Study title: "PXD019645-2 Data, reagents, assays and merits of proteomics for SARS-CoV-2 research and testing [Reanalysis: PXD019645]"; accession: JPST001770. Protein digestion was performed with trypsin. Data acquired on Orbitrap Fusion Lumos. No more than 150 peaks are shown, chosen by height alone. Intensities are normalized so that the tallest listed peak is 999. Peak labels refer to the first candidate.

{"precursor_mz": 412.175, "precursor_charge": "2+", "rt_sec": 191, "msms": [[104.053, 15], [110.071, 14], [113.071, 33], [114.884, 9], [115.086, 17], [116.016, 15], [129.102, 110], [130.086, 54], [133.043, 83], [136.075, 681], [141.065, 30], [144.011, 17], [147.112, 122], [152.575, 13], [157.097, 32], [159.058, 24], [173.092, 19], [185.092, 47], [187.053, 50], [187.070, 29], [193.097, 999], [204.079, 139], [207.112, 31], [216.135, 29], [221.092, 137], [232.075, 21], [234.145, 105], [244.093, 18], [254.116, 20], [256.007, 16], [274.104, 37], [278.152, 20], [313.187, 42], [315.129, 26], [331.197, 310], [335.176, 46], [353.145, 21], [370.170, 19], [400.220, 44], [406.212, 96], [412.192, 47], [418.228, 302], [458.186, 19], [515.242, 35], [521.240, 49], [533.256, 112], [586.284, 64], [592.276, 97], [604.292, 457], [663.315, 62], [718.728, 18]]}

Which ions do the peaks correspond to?
a2 204.079 | y1 147.112 | y1-18 129.102 | y6 592.276 | y4 406.212 | a1 133.043 | y7 663.315 | y1-17 130.086 | y5 521.240 | y3 335.176 | b2 232.075 | y2 278.152 | immonium M 104.053

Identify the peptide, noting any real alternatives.
C[Carbamidomethyl]AADAGMK
Probability: 99%
Probably co-isolated: GYADSPSK, 2+, precursor 412.69. Ions: b2 221.092 | y2 234.145 | y3 331.197 | y4 418.228 | y5 533.256 | y6 604.292